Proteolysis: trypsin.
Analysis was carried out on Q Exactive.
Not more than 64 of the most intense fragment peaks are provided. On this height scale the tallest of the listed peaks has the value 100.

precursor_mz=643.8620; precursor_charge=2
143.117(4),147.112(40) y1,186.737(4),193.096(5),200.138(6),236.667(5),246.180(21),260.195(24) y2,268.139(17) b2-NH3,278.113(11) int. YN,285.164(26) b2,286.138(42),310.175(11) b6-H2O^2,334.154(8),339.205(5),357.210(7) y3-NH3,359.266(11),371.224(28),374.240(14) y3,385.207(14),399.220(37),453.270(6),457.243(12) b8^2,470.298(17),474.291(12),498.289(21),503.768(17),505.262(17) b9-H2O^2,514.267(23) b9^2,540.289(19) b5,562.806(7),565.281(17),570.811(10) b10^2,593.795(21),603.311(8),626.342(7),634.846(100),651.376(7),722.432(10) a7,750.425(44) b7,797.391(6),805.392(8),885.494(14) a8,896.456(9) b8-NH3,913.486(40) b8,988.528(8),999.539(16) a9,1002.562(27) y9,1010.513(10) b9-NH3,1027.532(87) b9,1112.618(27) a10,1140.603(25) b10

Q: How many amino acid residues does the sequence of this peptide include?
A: Number of residues: 11.

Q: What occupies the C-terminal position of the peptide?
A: Lysine, K.

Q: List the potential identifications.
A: QRPGTPLYNIK
Assignment confidence: very strong

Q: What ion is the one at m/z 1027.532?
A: The ion b9 accounts for m/z 1027.532: the first 9 residues (QRPGTPLYN), charge 1+.

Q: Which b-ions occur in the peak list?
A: b2, b5, b7, b8, b9 and b10.

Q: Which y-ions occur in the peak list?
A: y1, y2, y3 and y9.